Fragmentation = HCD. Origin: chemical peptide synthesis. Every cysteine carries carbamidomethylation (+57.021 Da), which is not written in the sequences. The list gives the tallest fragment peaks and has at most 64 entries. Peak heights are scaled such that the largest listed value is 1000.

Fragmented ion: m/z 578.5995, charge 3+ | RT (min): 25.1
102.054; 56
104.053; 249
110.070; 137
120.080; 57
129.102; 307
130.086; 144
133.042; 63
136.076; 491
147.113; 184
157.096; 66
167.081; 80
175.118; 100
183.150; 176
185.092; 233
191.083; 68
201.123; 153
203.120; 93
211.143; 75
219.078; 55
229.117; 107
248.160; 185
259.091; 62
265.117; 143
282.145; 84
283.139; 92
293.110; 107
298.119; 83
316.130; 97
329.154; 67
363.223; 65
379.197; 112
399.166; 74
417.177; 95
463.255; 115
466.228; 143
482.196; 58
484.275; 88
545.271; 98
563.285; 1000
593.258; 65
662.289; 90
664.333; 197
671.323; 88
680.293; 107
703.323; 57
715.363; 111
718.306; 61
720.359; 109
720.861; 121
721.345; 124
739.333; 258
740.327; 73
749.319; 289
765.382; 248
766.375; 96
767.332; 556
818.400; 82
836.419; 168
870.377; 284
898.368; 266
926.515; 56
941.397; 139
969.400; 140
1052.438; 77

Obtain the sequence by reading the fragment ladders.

The precursor has m/z 578.5995 and charge 3+, which gives a neutral mass of 1732.777 Da.

In the y series, reading runs from the C-terminus and begins at water plus a proton (19.018):
y1 147.113: +128.095 = K
y2 248.160: +101.047 = T
y3 379.197: +131.037 = M
y4 466.228: +87.031 = S
y5 563.285: +97.057 = P
y6 664.333: +101.048 = T
y7 765.382: +101.049 = T
y8 836.419: +71.037 = A
From the last y ion up to MH+: 897.36 = an unresolved gap

The b series goes from the N-terminus, and its starting value is a proton (1.007):
b? 329.154: +328.147 = an unresolved gap
b? 593.258: +264.104 = a gap (could be T + Y, in either order)
b? 680.293: +87.035 = S
b? 767.332: +87.039 = S
b? 898.368: +131.036 = M
b? 969.400: +71.032 = A

Together the steps give [328.147][264.104]SSMATTPSMTK, with each open stretch written as its mass.

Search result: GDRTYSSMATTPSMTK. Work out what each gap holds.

328.147 Da is GDR, whose residues add up to 328.150.
264.104 Da is TY, whose residues add up to 264.111.
Peptide mass: 1732.776 Da (calculated).

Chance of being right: 0.99
Assigned peaks: y5 = 563.285, b7 = 767.332, imm(Y) = 136.076, y1-H2O = 129.102, b7-H2O = 749.319, a8 = 870.377, b8 = 898.368, a7 = 739.333, imm(M) = 104.053, y7 = 765.382, int. PS = 185.092, y6 = 664.333, y2 = 248.160, y1 = 147.113, y8 = 836.419, y1-NH3 = 130.086, int. TY = 265.117, y4 = 466.228, b9 = 969.400, y3 = 379.197, b6 = 680.293, y5-H2O = 545.271, int. PSM = 316.130, int. TPSM = 417.177, b6-H2O = 662.289, y5^2 = 282.145, int. PSM-H2O = 298.119, y8-H2O = 818.400, int. PS-H2O = 167.081, b10-H2O = 1052.438, int. SM-CO = 191.083, b3 = 329.154, int. PS-CO = 157.096, b5 = 593.258, y13^2 = 703.323, int. SM = 219.078